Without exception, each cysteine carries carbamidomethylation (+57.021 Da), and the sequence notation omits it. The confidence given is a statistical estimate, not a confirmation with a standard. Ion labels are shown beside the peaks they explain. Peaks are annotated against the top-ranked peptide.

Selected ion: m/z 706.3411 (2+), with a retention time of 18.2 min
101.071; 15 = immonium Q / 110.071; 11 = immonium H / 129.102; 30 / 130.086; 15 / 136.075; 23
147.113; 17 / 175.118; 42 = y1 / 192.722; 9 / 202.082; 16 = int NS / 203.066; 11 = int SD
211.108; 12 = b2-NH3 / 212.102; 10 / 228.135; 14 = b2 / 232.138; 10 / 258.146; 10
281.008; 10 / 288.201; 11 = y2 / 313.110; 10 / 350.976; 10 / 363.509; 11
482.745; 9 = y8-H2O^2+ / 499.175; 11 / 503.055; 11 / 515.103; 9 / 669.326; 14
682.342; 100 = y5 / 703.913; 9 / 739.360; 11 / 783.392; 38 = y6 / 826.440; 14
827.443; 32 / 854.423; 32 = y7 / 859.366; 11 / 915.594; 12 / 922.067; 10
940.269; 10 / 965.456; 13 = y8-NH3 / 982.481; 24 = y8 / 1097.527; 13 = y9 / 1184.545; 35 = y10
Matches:
1. INSDQATPCHLR - 0.99
Mods: only the fixed ones
Chemical formula: C57H94N20O20S
Mass error: +0.2 ppm
Explained intensity: 55%
Cleavages seen: 8 of 11
Measured neutral mass: 1410.668 Da
Stretches of unproven order: I1-N2, P8-H10

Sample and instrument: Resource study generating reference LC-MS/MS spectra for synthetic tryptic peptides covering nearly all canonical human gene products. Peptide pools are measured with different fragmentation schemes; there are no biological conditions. The sample: run type: standard. For these spectra the fragmentation method was HCD. Origin: chemical peptide synthesis.